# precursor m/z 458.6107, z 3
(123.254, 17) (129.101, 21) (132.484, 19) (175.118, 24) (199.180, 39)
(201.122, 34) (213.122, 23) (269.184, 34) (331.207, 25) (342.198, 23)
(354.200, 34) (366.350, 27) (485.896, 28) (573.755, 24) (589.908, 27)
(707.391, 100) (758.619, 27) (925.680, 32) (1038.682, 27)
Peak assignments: 175.118 is y1; 707.391 is y6; 354.200 is y6++; 199.180 is a2
Top hit: LLIDIVPNHIAR (low, 60%) or none of these (low, 40%)
Observed mass: 1372.810 Da

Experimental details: The sample was obtained from Flavobacterium johnsoniae UW101. Sample conditions: strain: UW101; material: soluble fraction; extract: SDS-PAGE gel bands, trypsin digest. Proteins were cut into peptides with trypsin. Instrument for these spectra: Orbitrap Fusion Lumos.